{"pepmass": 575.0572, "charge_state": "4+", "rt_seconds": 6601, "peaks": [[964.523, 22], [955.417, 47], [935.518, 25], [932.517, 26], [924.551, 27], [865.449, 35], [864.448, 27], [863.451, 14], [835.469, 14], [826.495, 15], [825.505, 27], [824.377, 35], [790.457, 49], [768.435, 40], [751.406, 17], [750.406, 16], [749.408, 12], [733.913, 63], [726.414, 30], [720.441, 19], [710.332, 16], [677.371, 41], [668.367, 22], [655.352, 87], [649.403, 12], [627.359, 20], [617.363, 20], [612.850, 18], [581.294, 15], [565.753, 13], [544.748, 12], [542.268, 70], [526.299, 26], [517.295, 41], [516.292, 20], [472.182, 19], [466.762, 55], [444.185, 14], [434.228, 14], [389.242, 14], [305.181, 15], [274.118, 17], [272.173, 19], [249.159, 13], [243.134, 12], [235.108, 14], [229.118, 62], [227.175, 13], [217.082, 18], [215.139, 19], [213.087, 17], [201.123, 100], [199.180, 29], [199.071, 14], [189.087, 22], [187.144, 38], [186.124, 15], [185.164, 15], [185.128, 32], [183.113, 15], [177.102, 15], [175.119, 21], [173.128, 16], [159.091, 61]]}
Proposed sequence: VEESSWLIEDGKVVTVHLEK
Conf.: 0.90
Alternative assignments: none in contention
Modified residues: none
Elemental formula: C103H165N25O34
Share of listed intensity explained: 30%
Explained peaks: y3 (389.24) | y4 (526.30) | y6 (726.41) | y8 (924.55) | y11(2+) (612.85) | y12(2+) (677.37) | y13(2+) (733.91) | y14(2+) (790.46) | b2 (229.12) | y12-H2O(2+) (668.37) | a2 (201.12) | immonium W (159.09)

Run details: The study covers Homo sapiens and Mus musculus. Proteolysis: trypsin. Acquired on Q Exactive.